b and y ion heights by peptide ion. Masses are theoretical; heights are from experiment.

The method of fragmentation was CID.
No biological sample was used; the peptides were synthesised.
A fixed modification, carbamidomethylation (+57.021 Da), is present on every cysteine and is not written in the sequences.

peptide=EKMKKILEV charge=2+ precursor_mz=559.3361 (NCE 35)
    247.129; 6 y2
    258.145; 3 b2
    259.144; 2 b4^2
    301.200; 1 y5^2
    323.191; 1 b5^2
    360.213; 9 y3
    389.185; 11 b3
    430.767; 12 y7^2
    436.275; 6 b7^2
    473.297; 7 y4
    494.815; 29 y8^2
    500.797; 100 b8^2
    517.280; 3 b4
    601.392; 13 y5
    645.375; 3 b5
    729.487; 12 y6
    758.459; 8 b6
    860.527; 26 y7
    871.543; 14 b7
    988.622; 10 y8
    1000.586; 2 b8

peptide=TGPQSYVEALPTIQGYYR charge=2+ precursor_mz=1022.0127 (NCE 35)
    338.182; 1 y2
    384.188; 1 b4
    471.220; 1 b5
    501.246; 1 y3
    558.267; 4 y4
    591.319; 1 y10^2
    634.283; 2 b6
    686.326; 9 y5
    705.375; 1 y12^2
    733.352; 4 b7
    799.410; 8 y6
    830.422; 1 y14^2
    862.394; 4 b8
    894.452; 1 y15^2
    900.457; 3 y7
    933.431; 12 b9
    942.978; 6 y16^2
    971.489; 1 y17^2
    997.510; 100 y8
    1046.515; 22 b10
    1110.594; 23 y9
    1143.568; 1 b11
    1181.631; 15 y10
    1244.616; 2 b12
    1310.674; 19 y11
    1357.700; 4 b13
    1409.742; 11 y12
    1485.758; 2 b14
    1542.780; 1 b15
    1572.806; 4 y13
    1659.838; 2 y14
    1705.843; 1 b16
    1787.896; 1 y15
    1868.906; 1 b17

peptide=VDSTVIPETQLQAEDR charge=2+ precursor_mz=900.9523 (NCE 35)
    290.146; 1 y2
    302.135; 1 b3
    403.182; 3 b4
    419.188; 1 y3
    490.226; 2 y4
    502.251; 7 b5
    545.262; 1 y9^2
    593.789; 2 y10^2
    615.335; 18 b6
    618.284; 2 y5
    650.331; 4 y11^2
    712.388; 1 b7
    731.368; 2 y6
    750.389; 1 y13^2
    793.905; 1 y14^2
    841.430; 2 b8
    851.418; 1 y15^2
    859.427; 2 y7
    942.478; 1 b9
    960.474; 3 y8
    1070.536; 1 b10
    1089.517; 1 y9
    1183.620; 1 b11
    1186.570; 100 y10
    1299.654; 22 y11
    1311.679; 2 b12
    1382.716; 1 b13
    1398.722; 2 y12
    1511.759; 1 b14
    1626.786; 1 b15

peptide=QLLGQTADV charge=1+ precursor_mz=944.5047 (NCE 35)
    304.150; 1 y3
    355.234; 3 b3
    405.198; 5 y4
    412.255; 7 b4
    533.257; 5 y5
    540.314; 15 b5
    590.278; 20 y6
    641.362; 10 b6
    703.362; 37 y7
    712.399; 24 b7
    816.446; 2 y8
    827.426; 100 b8

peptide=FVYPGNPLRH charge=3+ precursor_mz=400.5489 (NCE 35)
    156.077; 2 y1
    213.135; 1 y3^2
    247.144; 20 b2
    261.661; 4 y4^2
    312.178; 1 y2
    318.682; 3 y5^2
    347.193; 2 y6^2
    395.720; 2 y7^2
    410.207; 2 b3
    425.262; 1 y3
    477.251; 100 y8^2
    507.260; 1 b4
    522.315; 5 y4
    526.785; 6 y9^2
    564.282; 1 b5
    636.358; 1 y5
    678.325; 1 b6
    693.379; 1 y6
    775.377; 1 b7
    790.432; 1 y7

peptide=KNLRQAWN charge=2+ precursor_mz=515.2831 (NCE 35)
    243.145; 55 b2
    319.140; 7 y2
    356.217; 8 b6^2
    356.229; 8 b3
    390.177; 3 y3
    394.214; 6 y6^2
    449.256; 100 b7^2
    451.236; 11 y7^2
    512.330; 1 b4
    518.236; 1 y4
    640.389; 7 b5
    674.337; 10 y5
    711.426; 12 b6
    787.421; 28 y6
    897.505; 14 b7
    901.464; 37 y7

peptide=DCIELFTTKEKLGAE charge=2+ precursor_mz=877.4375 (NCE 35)
    276.065; 12 b2
    276.119; 12 y3
    389.149; 22 b3
    389.203; 22 y4
    438.245; 1 y8^2
    488.769; 4 y9^2
    517.298; 17 y5
    518.192; 34 b4
    562.303; 1 y10^2
    618.845; 11 y11^2
    619.292; 11 b10^2
    631.276; 21 b5
    646.341; 22 y6
    683.340; 20 b11^2
    683.367; 20 y12^2
    739.882; 78 b12^2
    739.909; 78 y13^2
    768.392; 13 b13^2
    774.436; 30 y7
    778.344; 19 b6
    803.911; 18 b14^2
    819.924; 60 y14^2
    875.483; 1 y8
    879.392; 1 b7
    976.531; 100 y9
    980.439; 5 b8
    1108.534; 3 b9
    1123.599; 75 y10
    1236.683; 33 y11
    1237.577; 40 b10
    1365.672; 47 b11
    1365.726; 47 y12
    1478.756; 8 b12
    1478.810; 8 y13
    1535.777; 1 b13
    1606.815; 1 b14

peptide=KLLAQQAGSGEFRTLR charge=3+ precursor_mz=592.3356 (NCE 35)
    175.119; 1 y1
    195.129; 1 y3^2
    242.186; 2 b2
    273.180; 1 y4^2
    277.687; 1 b5^2
    288.203; 2 y2
    341.716; 1 b6^2
    346.714; 12 y5^2
    355.270; 2 b3
    377.235; 1 b7^2
    389.251; 1 y3
    426.307; 3 b4
    439.746; 1 y7^2
    449.261; 1 b9^2
    483.262; 2 y8^2
    511.773; 7 y9^2
    542.293; 1 b11^2
    545.352; 1 y4
    547.291; 9 y10^2
    554.366; 2 b5
    611.320; 11 y11^2
    675.350; 21 y12^2
    682.425; 1 b6
    692.420; 2 y5
    710.868; 44 y13^2
    744.402; 1 b14^2
    753.462; 1 b7
    767.410; 100 y14^2
    800.944; 1 b15^2
    810.483; 1 b8
    821.463; 1 y6
    823.952; 80 y15^2
    878.484; 1 y7
    897.515; 1 b9
    954.537; 1 b10
    1083.579; 2 b11
    1093.575; 1 y10
    1230.648; 1 b12

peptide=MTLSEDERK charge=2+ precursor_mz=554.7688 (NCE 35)
    233.095; 15 b2
    274.145; 1 y4^2
    303.214; 31 y2
    338.667; 1 y5^2
    346.180; 2 b3
    382.183; 14 y6^2
    432.257; 40 y3
    433.212; 14 b4
    438.725; 100 y7^2
    481.716; 7 b8^2
    489.249; 57 y8^2
    547.283; 26 y4
    562.254; 1 b5
    676.326; 22 y5
    677.281; 30 b6
    763.358; 97 y6
    806.324; 6 b7
    876.442; 56 y7
    962.425; 11 b8
    977.490; 13 y8